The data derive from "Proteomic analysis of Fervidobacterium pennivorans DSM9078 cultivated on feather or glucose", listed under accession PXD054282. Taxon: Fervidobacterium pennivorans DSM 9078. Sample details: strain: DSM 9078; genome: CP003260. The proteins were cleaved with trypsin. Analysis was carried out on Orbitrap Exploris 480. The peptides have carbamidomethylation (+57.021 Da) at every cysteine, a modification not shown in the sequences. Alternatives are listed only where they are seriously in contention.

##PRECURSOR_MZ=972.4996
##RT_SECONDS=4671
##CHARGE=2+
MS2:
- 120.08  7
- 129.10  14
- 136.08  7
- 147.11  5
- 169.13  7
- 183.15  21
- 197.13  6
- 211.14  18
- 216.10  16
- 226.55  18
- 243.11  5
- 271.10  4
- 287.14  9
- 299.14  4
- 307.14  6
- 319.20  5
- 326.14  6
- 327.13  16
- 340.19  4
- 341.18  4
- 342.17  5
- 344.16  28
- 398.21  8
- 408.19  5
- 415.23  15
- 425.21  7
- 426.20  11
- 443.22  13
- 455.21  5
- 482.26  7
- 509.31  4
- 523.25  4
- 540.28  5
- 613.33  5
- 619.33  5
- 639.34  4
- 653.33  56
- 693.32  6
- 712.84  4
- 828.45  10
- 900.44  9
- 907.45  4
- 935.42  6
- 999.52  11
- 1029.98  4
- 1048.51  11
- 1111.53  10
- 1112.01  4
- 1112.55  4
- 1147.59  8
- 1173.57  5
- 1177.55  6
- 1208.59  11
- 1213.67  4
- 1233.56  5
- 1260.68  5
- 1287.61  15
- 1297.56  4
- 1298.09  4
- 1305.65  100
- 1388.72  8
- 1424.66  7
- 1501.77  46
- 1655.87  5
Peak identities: 147.11 = y1 +K, 307.14 = y2 +C, 693.32 = y6, 907.45 = y8 +TI, 1111.53 = y10 +GF, 1208.59 = y11 +P, 1305.65 = y12 +P, 653.33 = y12++, 1501.77 = y14 +PV, 216.10 = b2 +TN, 287.14 = b3 +A, 344.16 = b4 +G, 443.22 = b5 +V, 540.28 = b6 +P, 639.34 = b7 +V, 129.10 = y1-H2O, 326.14 = b4-H2O, 327.13 = b4-NH3, 425.21 = b5-H2O, 426.20 = b5-NH3, 523.25 = b6-NH3, 415.23 = a5, 169.13 = int VP-CO, 197.13 = int VP, 243.11 = int NAG, 613.33 = int PPGFTI, 120.08 = immonium F
What it could be:
1. TNAGVPVPPGFTISAEVCK, firm, 99%
Mass error: +1.2 ppm
Backbone bonds with an ion: 12 of 18
Protein: Pyruvate, phosphate dikinase (Ferpe_0884, H9UBV4)
Protein positions: 35-53
Order taken from the database: T1-N2, G10-F11, T12-I13, S14-V17